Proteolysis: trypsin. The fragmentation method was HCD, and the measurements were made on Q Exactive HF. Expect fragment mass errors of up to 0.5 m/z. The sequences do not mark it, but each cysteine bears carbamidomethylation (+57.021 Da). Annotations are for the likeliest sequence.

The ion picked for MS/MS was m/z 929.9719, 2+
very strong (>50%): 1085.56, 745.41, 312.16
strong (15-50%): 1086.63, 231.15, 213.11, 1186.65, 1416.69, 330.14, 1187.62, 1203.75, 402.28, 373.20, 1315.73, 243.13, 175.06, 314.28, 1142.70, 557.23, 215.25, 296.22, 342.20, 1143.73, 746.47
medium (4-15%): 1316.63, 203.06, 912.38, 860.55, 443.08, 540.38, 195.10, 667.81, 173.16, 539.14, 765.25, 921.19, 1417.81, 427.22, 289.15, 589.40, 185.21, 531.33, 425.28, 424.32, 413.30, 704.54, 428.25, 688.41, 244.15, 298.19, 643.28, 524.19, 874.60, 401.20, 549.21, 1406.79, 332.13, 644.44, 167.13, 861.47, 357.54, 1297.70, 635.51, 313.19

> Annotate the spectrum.
mz,ion
175.06,y1 +R
289.15,y2 +N
402.28,y3 +L
531.33,y4 +E
745.41,y6 +TI
860.55,y7 +D
1085.56,y9 +PQ
1186.65,y10 +T
1315.73,y11 +E
1416.69,y12 +T
231.15,b2 +ET
330.14,b3 +V
213.11,b2-H2O
312.16,b3-H2O
425.28,b4-H2O
203.06,a2
921.19,p-H2O++
746.47,y6 iso1
861.47,y7 iso1
1086.63,y9 iso1
1187.62,y10 iso1
1316.63,y11 iso1
1417.81,y12 iso1

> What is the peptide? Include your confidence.
ETVLTETPQDTIELNR
Match probability: 99%
Also possible: none in contention